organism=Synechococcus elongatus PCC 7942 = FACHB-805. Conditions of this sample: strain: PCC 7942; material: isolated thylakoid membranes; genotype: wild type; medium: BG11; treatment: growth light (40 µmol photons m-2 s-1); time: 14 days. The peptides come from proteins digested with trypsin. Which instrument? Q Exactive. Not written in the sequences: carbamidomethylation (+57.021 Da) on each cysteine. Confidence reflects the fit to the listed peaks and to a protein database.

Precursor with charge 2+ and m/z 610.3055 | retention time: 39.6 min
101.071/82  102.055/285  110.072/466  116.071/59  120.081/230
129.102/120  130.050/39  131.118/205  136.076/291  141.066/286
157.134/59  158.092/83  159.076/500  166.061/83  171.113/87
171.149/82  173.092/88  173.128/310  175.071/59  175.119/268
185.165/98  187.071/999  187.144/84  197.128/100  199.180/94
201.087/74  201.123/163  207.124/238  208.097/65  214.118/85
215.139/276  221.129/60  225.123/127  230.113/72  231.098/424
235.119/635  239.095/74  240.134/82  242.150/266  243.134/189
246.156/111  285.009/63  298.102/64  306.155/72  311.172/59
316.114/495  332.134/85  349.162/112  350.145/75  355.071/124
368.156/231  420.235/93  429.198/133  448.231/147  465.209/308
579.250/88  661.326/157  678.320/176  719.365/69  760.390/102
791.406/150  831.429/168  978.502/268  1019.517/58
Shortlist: {"GEELIVNPHPD": 0.90}
Modified residues: none
Formula: C53H82N14O19
Mass error: +6.9 ppm
Cleavages seen: 8 of 10
From protein: TrkA family potassium uptake protein (Synpcc7942_1081, Q31PA8)
Organism: Synechococcus elongatus
Observed mass: 1218.596 Da
Peptide ends: one end was not made by the enzyme
Residues whose order the peaks leave open: G1-E2, P10-D11
Peak identities: 102.06 E immonium, 110.07 H immonium, 159.08 a2, 187.07 b2, 231.10 y2, 298.10 b3-H2O, 311.17 internal-VNP, 316.11 b3, 349.16 internal-NPH, 350.15 y3-H2O, 368.16 y3, 429.20 b4, 448.23 internal-VNPH, 465.21 y4, 579.25 y5, 678.32 y6, 791.41 y7